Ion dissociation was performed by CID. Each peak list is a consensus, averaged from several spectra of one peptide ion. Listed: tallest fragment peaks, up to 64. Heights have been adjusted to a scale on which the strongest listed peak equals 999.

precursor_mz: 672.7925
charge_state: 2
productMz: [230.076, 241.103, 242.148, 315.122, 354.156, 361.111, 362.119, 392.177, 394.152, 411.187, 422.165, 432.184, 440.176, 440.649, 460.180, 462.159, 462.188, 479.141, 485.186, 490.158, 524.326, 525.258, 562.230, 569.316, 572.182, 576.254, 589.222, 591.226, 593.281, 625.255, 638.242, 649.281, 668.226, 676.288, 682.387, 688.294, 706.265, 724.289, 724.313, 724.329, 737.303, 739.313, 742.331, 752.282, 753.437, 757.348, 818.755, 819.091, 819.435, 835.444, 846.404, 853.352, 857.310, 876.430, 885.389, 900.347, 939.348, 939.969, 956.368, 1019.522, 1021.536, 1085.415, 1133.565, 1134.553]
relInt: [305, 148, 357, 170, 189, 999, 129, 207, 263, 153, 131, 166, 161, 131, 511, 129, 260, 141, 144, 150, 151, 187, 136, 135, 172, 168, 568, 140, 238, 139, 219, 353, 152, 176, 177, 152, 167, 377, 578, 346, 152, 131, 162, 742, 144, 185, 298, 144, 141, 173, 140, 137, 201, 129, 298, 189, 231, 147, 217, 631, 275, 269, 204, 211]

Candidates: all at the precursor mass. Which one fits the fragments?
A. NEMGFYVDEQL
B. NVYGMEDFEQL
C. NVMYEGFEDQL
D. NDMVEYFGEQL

D
Ion types: b and y; matched: 2 for A, 2 for B, 1 for C and 9 for D.

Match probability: 99%
Explained peaks: b2 230.076, y2-H2O 242.148, int(GEQ) 315.122, b3 361.111, b3 isotope 362.119, int(VEY) 392.177, int(EYF-H2O) 422.165, a4 432.184, int(EYF) 440.176, b4 460.180, int(FGEQ) 462.188, y5-NH3 576.254, b5 589.222, y5 593.281, a6 724.289, y6-NH3 739.313, b6 752.282, y7 885.389, b8-NH3 939.348, b8 956.368, b9 1085.415